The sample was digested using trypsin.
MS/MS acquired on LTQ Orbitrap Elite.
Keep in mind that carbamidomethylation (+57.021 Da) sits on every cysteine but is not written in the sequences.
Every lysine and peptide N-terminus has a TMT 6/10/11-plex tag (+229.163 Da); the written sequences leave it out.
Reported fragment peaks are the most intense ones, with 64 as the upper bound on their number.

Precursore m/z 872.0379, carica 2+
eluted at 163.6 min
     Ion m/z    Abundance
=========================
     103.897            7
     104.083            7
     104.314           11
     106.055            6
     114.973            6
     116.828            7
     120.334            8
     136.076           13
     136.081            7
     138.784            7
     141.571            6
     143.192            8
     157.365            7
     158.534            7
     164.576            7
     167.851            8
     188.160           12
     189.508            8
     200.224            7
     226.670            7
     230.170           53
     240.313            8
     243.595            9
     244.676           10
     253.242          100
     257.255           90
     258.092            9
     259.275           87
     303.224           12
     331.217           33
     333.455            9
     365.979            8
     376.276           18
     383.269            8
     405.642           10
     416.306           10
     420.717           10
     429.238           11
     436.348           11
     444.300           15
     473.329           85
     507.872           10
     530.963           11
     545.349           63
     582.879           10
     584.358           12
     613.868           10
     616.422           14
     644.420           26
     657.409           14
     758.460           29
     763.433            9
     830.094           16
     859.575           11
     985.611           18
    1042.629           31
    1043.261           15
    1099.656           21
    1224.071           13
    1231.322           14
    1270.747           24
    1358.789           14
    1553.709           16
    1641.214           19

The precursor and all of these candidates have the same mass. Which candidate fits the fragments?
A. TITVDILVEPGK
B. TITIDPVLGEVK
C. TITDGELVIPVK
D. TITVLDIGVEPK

Answer: D

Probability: 0.99
Explained peaks: 230.170: cleaved tag | 303.224: a1 | 331.217: b1 | 376.276: y1 | 416.306: a2 | 429.238: internal TVLD | 444.300: b2 | 473.329: y2 | 545.349: b3 | 584.358: y3-18 | 616.422: a4 | 644.420: b4 | 758.460: y5 | 985.611: b7 | 1042.629: b8 | 1099.656: y8 | 1270.747: b10